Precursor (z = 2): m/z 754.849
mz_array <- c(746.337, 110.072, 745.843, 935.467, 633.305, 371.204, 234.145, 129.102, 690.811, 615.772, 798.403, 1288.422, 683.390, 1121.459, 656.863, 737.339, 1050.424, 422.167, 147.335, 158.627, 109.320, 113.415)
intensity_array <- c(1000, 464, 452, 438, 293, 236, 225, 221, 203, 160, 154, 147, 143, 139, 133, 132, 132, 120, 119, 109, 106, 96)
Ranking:
- QDAC(+57.02)VHDLQAHSK, confident, 99%
Modified residues: carbamidomethylation on C4
Calculated mass: 1507.6838 Da
Bond coverage: 7 of 12
Source protein: F-box-like/WD repeat-containing protein TBL1X (Tbl1x, Q9QXE7)
Taxon: Mus musculus
Precursor neutral mass: 1507.683 Da
Residues the ladder does not order: A3-V5, L8-A10, S12-K13
Assignments:
immonium H 110.072
y1-H2O 129.102
y2 234.145
y3 371.204
y11++ 633.305
y6 683.390
y12++ 690.811
p-H2O++ 745.843
p-NH3++ 746.337
y7 798.403
y8 935.467
b9-NH3 1050.424
b10-NH3 1121.459

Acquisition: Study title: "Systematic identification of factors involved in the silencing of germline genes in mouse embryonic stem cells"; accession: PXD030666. The biological material was derived from Mus musculus. Sample details: material: embryonic stem cells; genotype: Usp7 knockout; treatment: anti-USP7 immunoprecipitation; extract: USP7 immunoprecipitate. The peptides come from proteins digested with trypsin. MS/MS acquired on Q Exactive Plus.